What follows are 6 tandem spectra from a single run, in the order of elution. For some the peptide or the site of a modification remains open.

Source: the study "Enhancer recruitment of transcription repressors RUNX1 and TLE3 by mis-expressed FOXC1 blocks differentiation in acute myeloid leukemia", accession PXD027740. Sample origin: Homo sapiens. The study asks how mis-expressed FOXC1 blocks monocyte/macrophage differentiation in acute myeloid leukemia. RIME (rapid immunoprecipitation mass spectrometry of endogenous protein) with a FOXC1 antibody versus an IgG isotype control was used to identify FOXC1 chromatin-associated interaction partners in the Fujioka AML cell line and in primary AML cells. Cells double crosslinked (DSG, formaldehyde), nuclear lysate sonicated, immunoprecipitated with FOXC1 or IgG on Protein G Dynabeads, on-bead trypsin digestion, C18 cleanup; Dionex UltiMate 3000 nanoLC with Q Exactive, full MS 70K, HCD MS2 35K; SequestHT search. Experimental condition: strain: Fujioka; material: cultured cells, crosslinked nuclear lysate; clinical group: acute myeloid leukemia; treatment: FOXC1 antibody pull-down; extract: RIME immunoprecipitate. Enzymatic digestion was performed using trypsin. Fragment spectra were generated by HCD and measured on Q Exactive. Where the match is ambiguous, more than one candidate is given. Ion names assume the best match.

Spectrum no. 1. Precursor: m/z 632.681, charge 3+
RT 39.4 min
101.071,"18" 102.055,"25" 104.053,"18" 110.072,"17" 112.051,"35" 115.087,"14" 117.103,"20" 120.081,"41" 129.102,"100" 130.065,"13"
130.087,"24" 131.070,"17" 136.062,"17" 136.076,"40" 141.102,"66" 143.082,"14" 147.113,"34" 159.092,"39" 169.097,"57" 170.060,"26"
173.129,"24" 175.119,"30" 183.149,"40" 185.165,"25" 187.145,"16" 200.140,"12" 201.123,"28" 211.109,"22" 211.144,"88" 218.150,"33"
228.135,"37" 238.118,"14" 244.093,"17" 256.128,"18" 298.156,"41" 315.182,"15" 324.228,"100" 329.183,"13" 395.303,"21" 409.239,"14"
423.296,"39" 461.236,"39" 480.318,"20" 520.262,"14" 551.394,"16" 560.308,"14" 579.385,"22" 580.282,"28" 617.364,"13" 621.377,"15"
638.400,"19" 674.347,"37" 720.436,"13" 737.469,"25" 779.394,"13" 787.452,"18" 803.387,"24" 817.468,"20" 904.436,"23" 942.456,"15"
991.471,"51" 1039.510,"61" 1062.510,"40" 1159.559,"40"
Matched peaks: 147.11 = y1 +K; 218.15 = y2 +A; 461.24 = y4 +NE; 560.31 = y5 +V; 674.35 = y6 +N; 803.39 = y7 +E; 904.44 = y8 +T; 991.47 = y9 +S; 1062.51 = y10 +A; 1159.56 = y11 +P; 580.28 = y11++; 315.18 = b2 +WK; 638.40 = b5 +PLL; 737.47 = b6 +V; 129.10 = y1-H2O; 130.09 = y1-NH3; 200.14 = y2-H2O; 201.12 = y2-NH3; 329.18 = y3-H2O; 298.16 = b2-NH3; 621.38 = b5-NH3; 720.44 = b6-NH3; 238.12 = int(PAS-H2O); 256.13 = int(PAS); 324.23 = int(PLL); 423.30 = int(PLLV); 102.06 = immonium E; 159.09 = immonium W
Best candidate: WKPLLVPASTENVNEAK - 99%

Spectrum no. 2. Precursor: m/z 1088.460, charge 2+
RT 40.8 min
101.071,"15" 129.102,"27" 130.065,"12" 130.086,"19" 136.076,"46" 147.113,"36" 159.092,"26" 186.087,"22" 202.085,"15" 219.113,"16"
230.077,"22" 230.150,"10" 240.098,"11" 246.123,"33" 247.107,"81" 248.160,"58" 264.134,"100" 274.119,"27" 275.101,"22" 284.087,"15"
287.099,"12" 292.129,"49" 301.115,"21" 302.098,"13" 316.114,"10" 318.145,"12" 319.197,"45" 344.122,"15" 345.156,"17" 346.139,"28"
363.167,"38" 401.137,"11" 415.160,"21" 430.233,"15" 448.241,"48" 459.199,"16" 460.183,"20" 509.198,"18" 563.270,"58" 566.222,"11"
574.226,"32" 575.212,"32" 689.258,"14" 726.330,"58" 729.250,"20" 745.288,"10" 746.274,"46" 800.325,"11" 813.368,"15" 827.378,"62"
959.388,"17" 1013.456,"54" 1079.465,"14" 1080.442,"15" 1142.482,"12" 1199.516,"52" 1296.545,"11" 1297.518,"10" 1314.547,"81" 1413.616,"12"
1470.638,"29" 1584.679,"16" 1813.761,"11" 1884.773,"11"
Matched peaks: no assignments
Best candidate: unassigned

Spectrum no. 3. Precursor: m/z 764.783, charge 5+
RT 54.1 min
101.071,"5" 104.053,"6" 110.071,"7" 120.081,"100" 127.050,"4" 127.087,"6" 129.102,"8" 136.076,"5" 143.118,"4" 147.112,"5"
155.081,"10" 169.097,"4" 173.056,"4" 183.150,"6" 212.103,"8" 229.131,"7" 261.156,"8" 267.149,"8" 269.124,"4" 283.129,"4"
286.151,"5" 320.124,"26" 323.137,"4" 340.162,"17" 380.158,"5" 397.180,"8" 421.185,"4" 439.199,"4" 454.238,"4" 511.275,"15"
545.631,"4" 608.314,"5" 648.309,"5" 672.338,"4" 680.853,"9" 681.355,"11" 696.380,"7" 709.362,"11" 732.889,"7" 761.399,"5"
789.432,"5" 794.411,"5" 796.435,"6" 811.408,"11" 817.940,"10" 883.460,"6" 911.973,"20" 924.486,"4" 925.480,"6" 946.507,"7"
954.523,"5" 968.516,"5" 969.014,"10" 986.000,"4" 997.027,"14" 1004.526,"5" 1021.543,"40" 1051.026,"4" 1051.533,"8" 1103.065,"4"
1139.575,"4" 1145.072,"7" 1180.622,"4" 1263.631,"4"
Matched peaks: 147.11 = y1 +K; 261.16 = y2 +N; 696.38 = y6; 811.41 = y7 +D; 924.49 = y8 +I; 1021.54 = y9 +P; 511.28 = y9++; 1263.63 = y12 +GGQ; 680.85 = y13++ +P; 454.24 = y13+++; 709.36 = y14++ +G; 794.41 = y16++ +GL; 883.46 = y27+++; 173.06 = b2 +GD; 320.12 = b3 +F; 1051.03 = b20++; 1145.07 = b22++ +MG; 129.10 = y1-H2O; 608.31 = y5-NH3; 1004.53 = y9-NH3; 672.34 = y13-NH3++; 127.09 = int(GP-CO); 155.08 = int(GP); 212.10 = int(GPG); 269.12 = int(GPGG); 286.15 = int(ER); 340.16 = int(PGGQ); 648.31 = int(PIDANH); 101.07 = immonium Q; 104.05 = immonium M; 110.07 = immonium H; 120.08 = immonium F; 681.36 = y13++ M+1; 1051.53 = b20++ M+1
Best candidate: GDFFPPERPQQLPHGLGGIGMGLGPGGQPIDANHLNK at M+1 - 35%; else GDFFPPERPQQ[Deamidated]LPHGLGGIGMGLGPGGQPIDANHLNK - 25%; else GDFFPPERPQ[Deamidated]QLPHGLGGIGMGLGPGGQPIDANHLNK - 20%; else anything else - 20%

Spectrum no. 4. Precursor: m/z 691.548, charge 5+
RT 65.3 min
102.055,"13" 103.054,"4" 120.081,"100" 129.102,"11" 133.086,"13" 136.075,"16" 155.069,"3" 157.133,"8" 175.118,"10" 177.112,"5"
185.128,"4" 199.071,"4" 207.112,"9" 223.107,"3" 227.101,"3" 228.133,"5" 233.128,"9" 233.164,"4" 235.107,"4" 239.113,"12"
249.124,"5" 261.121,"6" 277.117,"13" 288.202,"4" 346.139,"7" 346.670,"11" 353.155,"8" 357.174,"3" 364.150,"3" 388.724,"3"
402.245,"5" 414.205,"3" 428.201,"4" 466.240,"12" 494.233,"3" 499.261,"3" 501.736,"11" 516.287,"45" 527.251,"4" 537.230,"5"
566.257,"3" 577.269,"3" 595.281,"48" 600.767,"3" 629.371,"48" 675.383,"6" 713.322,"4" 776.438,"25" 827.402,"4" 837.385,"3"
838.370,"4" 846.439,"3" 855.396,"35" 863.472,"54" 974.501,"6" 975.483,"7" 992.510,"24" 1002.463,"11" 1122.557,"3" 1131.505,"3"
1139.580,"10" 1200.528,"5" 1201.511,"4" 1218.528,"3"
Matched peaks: 175.12 = y1 +R; 288.20 = y2 +L; 402.25 = y3 +N; 516.29 = y4 +N; 629.37 = y5 +I; 776.44 = y6 +F; 388.72 = y6++; 863.47 = y7 +S; 992.51 = y8 +E; 1139.58 = y9 +F; 499.26 = y4-NH3; 846.44 = y7-NH3; 974.50 = y8-H2O; 975.48 = y8-NH3; 1122.56 = y9-NH3; 207.11 = int(SF-CO); 227.10 = int(EP); 228.13 = int(QV); 233.13 = int(PY-CO); 235.11 = int(SF); 239.11 = int(TH); 249.12 = int(FE-CO); 261.12 = int(PY); 277.12 = int(FE); 346.14 = int(FES-H2O); 353.16 = int(THN); 357.17 = int(NLE); 364.15 = int(FES); 466.24 = int(THNL); 494.23 = int(HNLE); 537.23 = int(EPYF); 102.06 = immonium E; 120.08 = immonium F; 136.08 = immonium Y
Best candidate: WELLQQVDTSTRTHNLEPYFESFINNLR at M+3 - 60%; else WELLQQVDTSTRTHN[Deamidated]LEPYFESFINNLR at M+2 - 20%; else WELLQ[Deamidated]QVDTSTRTHNLEPYFESFINNLR at M+2 - 5%; else anything else - 15%
Deamidation and a 13C precursor both add about 1 Da.

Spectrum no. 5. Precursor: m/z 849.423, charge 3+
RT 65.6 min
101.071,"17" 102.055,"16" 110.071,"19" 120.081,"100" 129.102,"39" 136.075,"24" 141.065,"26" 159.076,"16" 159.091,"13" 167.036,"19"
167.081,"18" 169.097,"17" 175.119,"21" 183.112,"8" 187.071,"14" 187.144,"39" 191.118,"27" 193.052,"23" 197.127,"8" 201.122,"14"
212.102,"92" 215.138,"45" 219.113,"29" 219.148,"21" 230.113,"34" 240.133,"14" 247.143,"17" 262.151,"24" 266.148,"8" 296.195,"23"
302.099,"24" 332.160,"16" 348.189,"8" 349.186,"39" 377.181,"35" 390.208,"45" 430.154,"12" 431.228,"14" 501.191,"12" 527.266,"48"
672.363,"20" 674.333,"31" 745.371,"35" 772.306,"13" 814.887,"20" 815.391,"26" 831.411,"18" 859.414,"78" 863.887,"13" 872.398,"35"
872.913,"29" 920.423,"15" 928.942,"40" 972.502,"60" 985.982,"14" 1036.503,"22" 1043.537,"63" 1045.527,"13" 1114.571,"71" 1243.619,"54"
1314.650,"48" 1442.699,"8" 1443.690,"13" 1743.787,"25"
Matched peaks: 175.12 = y1 +R; 262.15 = y2 +S; 390.21 = y3 +Q; 527.27 = y4 +H; 674.33 = y5 +F; 745.37 = y6 +A; 859.41 = y7 +N; 972.50 = y8 +I; 1043.54 = y9 +A; 1114.57 = y10 +A; 1243.62 = y11 +E; 1314.65 = y12 +A; 1442.70 = y13 +Q; 814.89 = y15++ +GE; 1743.79 = y16 +N[Deamidated]; 872.40 = y16++; 928.94 = y17++ +L; 159.08 = b2 +GT; 230.11 = b3 +A; 377.18 = b4 +F; 863.89 = y16-NH3++; 920.42 = y17-NH3++; 141.07 = b2-H2O; 212.10 = b3-H2O; 672.36 = b7-H2O; 349.19 = a4; 183.11 = int(VT-H2O); 187.07 = int(GE); 187.14 = int(TL-CO); 191.12 = int(AF-CO); 197.13 = int(TL-H2O); 201.12 = int(VT); 215.14 = int(TL); 219.11 = int(AF); 219.15 = int(FV-CO); 247.14 = int(FV); 302.10 = int(N[Deamidated]GE); 348.19 = int(FVT); 430.15 = int(N[Deamidated]GEQ); 101.07 = immonium Q; 102.06 = immonium E; 110.07 = immonium H; 120.08 = immonium F; 815.39 = y15++ M+1; 1443.69 = y13 M+1
Best candidate: GTAFVTLLN[Deamidated]GEQAEAAINAFHQSR - 98%

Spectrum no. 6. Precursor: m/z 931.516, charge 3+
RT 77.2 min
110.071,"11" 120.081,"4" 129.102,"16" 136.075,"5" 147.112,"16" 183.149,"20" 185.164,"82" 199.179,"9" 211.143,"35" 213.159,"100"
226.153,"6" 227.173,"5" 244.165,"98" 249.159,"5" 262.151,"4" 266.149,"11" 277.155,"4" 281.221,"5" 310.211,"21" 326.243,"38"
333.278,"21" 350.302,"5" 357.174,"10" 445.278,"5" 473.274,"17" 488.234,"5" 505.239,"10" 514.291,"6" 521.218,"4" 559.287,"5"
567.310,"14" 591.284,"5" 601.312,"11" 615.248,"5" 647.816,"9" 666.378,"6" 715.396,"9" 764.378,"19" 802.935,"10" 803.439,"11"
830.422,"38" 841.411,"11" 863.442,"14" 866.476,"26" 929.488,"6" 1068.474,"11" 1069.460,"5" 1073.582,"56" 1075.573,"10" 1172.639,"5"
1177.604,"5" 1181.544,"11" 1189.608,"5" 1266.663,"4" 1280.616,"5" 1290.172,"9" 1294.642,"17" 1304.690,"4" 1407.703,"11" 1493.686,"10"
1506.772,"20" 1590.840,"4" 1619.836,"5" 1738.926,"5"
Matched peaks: 147.11 = y1 +K; 244.17 = y2 +P; 601.31 = y5 +VED[Methyl]; 764.38 = y6 +Y; 863.44 = y7 +V; 1073.58 = y9 +PL; 1172.64 = y10 +V; 1177.60 = y20++; 213.16 = b2 +IV; 326.24 = b3 +L; 129.10 = y1-H2O; 226.15 = y2-H2O; 1266.66 = b22-NH3++; 185.16 = a2; 183.15 = int(PL-CO); 199.18 = int(LL-CO); 211.14 = int(PL); 227.17 = int(LL); 310.21 = int(LVP); 357.17 = int(LNE); 473.27 = int(PLVY); 521.22 = int(YVED[Methyl]); 567.31 = int(PLNEL); 666.38 = int(PLNELV); 110.07 = immonium H; 120.08 = immonium F; 136.08 = immonium Y
Best candidate: IVLLDESFHPLNELVPLVYVED[Methyl]PK - 20%; else IVLLDESFHPLNELVPLVYVE[Methyl]DPK - 10%; else anything else - 70%
The site of the modification is ambiguous.